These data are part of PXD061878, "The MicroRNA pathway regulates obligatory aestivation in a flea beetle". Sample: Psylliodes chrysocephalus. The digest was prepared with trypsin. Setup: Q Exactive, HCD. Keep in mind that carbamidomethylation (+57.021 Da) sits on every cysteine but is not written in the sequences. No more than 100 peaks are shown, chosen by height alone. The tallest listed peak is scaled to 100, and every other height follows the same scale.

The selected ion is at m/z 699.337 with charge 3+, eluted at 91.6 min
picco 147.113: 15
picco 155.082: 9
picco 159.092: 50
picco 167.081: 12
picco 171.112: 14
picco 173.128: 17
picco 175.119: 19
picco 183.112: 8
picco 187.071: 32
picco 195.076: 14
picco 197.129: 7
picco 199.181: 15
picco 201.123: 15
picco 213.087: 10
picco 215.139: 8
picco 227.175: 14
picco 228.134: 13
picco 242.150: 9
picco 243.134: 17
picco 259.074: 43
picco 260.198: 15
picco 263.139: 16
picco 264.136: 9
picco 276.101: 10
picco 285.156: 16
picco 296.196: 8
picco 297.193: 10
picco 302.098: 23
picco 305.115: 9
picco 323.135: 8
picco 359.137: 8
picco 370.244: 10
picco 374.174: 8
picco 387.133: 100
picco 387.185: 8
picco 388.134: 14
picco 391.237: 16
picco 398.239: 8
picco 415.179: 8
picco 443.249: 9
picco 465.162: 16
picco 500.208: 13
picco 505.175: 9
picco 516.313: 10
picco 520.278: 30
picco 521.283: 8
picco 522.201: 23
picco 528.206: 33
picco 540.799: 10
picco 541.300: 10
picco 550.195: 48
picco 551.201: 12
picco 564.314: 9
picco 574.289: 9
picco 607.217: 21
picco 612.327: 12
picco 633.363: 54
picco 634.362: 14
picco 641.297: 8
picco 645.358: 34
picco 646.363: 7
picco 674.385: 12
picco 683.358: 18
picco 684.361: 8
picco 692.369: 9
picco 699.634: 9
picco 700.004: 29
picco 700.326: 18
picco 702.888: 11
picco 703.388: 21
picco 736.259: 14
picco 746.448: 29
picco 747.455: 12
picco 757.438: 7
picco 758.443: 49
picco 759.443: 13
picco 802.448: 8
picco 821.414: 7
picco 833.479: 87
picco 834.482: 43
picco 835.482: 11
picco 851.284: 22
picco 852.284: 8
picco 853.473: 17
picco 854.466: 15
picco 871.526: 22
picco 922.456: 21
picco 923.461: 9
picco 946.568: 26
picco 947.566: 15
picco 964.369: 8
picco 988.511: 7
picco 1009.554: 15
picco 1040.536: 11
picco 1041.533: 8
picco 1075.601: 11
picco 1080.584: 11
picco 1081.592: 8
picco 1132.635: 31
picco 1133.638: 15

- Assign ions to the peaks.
  y1 (147.113), b2-CH4SO (195.076), b2 (259.074), y2 (260.198), GED internal (302.098), b3-CH4SO (323.135), a3 (359.137), IEM internal (374.174), b3 (387.133), GELS internal (387.185), b3 isotope (388.134), y3 (391.237), GEDL internal (415.179), ELSL internal (443.249), YGED internal (465.162), y4 (520.278), y4 isotope (521.283), a4 (522.201), b4 (550.195), b4 isotope (551.201), b5 (607.217), y5 (633.363), y5 isotope (634.362), b6 (736.259), y6 (746.448), y6 isotope (747.455), y7 (833.479), y7 isotope (834.482), y7 2nd isotope (835.482), b7 (851.284), b7 isotope (852.284), y8 (946.568), y8 isotope (947.566), b8 (964.369), y9 (1075.601), y10 (1132.635), y10 isotope (1133.638)

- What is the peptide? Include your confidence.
  (pyro)-QM(ox)QYGEDLGELSLIEMLK
Confidence in the match: 99%
Likely co-fragmented peptide: LLASLEEAFSITEQFLER (3+, m/z 699.37): y1 (175.119), b2 (227.175), y4 (564.314), y5 (692.369), y6 (821.414), y7 (922.456)